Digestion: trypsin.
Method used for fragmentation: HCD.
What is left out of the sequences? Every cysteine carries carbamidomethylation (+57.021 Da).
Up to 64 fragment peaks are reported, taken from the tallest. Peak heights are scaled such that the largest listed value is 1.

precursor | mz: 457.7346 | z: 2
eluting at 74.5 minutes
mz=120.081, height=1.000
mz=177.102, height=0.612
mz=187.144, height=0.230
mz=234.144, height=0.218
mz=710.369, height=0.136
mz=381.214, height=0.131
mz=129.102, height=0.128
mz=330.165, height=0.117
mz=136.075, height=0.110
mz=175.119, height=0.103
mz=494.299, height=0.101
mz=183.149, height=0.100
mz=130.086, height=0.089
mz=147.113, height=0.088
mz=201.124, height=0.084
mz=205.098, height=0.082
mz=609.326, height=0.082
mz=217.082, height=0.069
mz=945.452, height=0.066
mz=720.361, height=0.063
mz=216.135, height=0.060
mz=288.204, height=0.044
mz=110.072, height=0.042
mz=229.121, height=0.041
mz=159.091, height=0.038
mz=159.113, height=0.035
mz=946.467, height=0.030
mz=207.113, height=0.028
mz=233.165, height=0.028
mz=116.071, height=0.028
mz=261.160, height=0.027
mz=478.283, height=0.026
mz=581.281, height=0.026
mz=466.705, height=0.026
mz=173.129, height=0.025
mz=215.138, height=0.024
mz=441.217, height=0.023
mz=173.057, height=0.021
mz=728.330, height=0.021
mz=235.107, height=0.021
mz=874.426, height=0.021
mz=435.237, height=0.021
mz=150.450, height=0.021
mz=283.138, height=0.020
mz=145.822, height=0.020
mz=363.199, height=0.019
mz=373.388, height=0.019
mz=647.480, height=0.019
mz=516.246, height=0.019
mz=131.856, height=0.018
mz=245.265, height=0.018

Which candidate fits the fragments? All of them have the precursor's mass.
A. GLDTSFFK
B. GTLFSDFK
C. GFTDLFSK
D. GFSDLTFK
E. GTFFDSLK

Answer: C, GFTDLFSK. Matched b and y fragment ions: 1 for A, 1 for B, 7 for C, 3 for D and 2 for E.

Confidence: confident
Peak labels:
imm F: 120.081
a2: 177.102
y2: 234.144
y6: 710.369
y3: 381.214
y1-H2O: 129.102
internal TDL: 330.165
y4: 494.299
y1-NH3: 130.086
y1: 147.113
internal DL-CO: 201.124
b2: 205.098
y5: 609.326
internal TD: 217.082
y2-H2O: 216.135
internal DL: 229.121
internal FS-CO: 207.113
internal LF-CO: 233.165
internal LF: 261.160
internal FS: 235.107
y3-H2O: 363.199
b5-H2O: 516.246